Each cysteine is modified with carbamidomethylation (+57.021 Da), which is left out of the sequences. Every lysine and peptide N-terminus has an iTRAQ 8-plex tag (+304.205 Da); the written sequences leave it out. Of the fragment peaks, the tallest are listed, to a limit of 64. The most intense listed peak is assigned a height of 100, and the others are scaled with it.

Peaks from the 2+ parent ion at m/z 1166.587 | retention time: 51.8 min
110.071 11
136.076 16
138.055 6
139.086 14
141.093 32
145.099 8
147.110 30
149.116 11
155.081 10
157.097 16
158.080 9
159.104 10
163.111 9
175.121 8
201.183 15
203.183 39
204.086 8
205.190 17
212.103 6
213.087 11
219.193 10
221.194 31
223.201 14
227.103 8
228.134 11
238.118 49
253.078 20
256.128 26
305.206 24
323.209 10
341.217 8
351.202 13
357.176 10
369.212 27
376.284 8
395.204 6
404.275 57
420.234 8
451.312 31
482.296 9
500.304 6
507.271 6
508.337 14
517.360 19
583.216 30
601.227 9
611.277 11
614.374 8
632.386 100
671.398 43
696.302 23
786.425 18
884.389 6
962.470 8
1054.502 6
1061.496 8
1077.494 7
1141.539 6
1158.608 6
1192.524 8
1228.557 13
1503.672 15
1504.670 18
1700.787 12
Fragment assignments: 632.386 b3 | 404.275 b1 | 671.398 y3 | 451.312 y1 | 517.360 b2 | 786.425 y4 | 136.076 immonium Y | 508.337 y2 | 1700.787 y11 | 357.176 NEL internal | 1061.496 y6 | 376.284 a1 | 614.374 b3-H2O | 1158.608 b7
Best hit: VLDPWNELCDN(deam)YGK
Match confidence: 99%
Next best: none
Modified residues: deamidation on N11 | Molecular formula: C90[13C]14H158N24[15N]2O32S | Explained intensity: 33% | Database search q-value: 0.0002 | Precursor neutral mass: 2331.159 Da | Residues whose order the peaks leave open: P4-E7, C9-D10

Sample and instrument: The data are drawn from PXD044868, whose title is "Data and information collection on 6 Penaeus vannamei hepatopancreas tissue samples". Species: Penaeus vannamei. Experimental condition: material: hepatopancreas; treatment: white spot syndrome virus infection; time: 12 h post infection. Digest: trypsin. Spectrometer: Q Exactive HF.